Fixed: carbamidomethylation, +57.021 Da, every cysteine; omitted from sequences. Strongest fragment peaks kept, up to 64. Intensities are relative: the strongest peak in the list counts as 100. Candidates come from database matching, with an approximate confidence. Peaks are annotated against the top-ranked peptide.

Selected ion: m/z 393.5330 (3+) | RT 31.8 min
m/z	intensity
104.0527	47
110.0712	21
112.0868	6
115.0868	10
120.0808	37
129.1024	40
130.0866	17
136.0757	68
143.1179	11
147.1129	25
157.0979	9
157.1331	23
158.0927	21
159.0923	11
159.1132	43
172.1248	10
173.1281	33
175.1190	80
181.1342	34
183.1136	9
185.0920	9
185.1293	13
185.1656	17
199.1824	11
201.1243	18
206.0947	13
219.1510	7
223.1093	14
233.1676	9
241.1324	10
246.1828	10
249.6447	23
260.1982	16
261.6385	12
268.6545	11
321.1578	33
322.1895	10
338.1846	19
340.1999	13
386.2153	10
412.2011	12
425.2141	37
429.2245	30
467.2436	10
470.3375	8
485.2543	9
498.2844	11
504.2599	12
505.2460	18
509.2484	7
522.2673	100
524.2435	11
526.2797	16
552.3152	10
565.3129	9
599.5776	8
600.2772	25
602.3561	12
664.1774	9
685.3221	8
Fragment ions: {"175.1190": "y1 +R", "338.1846": "y2 +Y", "425.2141": "y3 +S", "522.2673": "y4 +P", "261.6385": "y4++", "429.2245": "b3 +KNW", "526.2797": "b4 +P", "158.0927": "y1-NH3", "321.1578": "y2-NH3", "504.2599": "y4-H2O", "505.2460": "y4-NH3", "412.2011": "b3-NH3", "509.2484": "b4-NH3", "498.2844": "a4", "157.0979": "int PS-CO", "185.0920": "int PS", "104.0527": "imm M", "112.0868": "imm R-NH3", "136.0757": "imm Y", "159.0923": "imm W"}
Putative peptide: KNWPMPSYR [probable]
Modified residues: none
Chemical formula: C54H79N15O13S
Monoisotopic mass: 1177.5702 Da
Share of listed intensity explained: 47%
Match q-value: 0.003

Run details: The sample analysed here came from Arabidopsis thaliana. The sample: material: flowers; genotype: ILP1-GFP transgenic; treatment: pull-down with ILP1-GFP bait; extract: GFP-Trap immunoprecipitate. Cleaved with trypsin. Precursors were fragmented using HCD; instrument: LTQ Orbitrap Elite.